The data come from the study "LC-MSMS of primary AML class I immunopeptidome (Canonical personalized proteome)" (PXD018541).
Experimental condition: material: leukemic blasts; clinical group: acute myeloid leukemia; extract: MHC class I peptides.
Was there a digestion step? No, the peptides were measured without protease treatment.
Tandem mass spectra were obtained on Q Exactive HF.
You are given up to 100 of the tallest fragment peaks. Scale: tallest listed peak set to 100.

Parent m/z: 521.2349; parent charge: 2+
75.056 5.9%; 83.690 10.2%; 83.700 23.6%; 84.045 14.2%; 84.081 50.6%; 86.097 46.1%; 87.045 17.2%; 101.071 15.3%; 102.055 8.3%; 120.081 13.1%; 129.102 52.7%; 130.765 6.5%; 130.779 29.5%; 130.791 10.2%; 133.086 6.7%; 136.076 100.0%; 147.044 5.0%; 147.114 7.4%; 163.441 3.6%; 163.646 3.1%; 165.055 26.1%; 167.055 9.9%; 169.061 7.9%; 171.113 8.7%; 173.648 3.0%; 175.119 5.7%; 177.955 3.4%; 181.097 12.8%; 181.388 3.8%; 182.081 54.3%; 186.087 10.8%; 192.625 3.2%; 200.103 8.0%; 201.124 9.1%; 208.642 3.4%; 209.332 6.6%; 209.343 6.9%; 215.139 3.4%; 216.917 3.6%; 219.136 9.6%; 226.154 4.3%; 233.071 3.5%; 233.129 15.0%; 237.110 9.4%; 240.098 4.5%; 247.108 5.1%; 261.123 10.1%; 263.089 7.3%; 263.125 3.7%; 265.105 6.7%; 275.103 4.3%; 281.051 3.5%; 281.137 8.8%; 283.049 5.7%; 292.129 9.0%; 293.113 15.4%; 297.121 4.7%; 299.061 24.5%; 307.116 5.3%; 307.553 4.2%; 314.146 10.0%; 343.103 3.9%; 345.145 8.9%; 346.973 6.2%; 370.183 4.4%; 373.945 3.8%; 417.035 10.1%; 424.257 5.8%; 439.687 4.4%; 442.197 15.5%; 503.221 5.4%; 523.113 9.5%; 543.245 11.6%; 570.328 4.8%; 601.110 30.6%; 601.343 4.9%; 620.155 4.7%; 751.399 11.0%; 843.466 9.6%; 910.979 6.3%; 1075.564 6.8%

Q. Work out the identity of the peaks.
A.
- immonium Q-NH3, 84.045
- immonium Q, 101.071
- immonium Y, 136.076
- b2-NH3, 169.061
- y1, 182.081
- b2, 186.087
- b3-NH3, 297.121
- b3, 314.146
- y2, 345.145
- y3, 442.197
- y4, 543.245

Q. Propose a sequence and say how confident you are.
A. {"GQQGQTPYY": "99%"}

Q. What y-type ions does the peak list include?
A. y1, y2, y3 and y4.

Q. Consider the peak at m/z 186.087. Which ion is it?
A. m/z 186.087 is identified as b2, representing the first 2 residues (GQ), charge 1+.